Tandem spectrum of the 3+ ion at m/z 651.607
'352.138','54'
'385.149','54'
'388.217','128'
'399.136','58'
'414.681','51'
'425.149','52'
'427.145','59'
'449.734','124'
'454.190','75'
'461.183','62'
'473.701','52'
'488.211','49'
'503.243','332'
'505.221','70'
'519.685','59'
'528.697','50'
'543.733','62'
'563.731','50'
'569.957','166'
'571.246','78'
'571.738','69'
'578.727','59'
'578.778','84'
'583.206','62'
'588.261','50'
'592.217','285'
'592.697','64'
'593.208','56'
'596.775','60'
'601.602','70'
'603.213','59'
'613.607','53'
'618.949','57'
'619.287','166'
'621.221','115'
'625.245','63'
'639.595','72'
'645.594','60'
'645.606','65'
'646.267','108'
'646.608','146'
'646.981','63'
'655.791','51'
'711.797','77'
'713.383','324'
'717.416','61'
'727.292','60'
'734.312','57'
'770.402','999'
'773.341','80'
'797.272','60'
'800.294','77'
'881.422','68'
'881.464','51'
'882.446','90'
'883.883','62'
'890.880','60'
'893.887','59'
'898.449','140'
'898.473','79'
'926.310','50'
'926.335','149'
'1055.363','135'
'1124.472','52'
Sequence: DGSNKS[+79.9663]GAEEQGPIDGPSK (prob. 0.55); alternatively DGS[+79.9663]NKSGAEEQGPIDGPSK (prob. 0.45)
Organism: Homo sapiens
Measured neutral mass: 1951.799 Da
Interpreted peaks (first sequence): 388.217: y4; 414.681: b9-98^2; 449.734: y9^2; 503.243: y5; 571.246: b6-98; 571.738: b12-98^2; 578.778: y11^2; 583.206: b11-18^2; 592.217: b11^2; 618.949: prec-98^3; 645.606: prec-18^3; 713.383: y7; 734.312: b15-98^2; 770.402: y8; 797.272: b8; 881.422: y9-17; 890.880: y17^2; 898.473: y9; 926.335: b9; 1055.363: b10

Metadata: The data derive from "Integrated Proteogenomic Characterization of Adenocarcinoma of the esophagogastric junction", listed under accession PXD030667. In terms of species, the sample is from Homo sapiens. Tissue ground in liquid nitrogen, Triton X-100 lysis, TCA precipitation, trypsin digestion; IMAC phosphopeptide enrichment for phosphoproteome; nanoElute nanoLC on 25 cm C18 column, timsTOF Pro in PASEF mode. Cleaved with trypsin.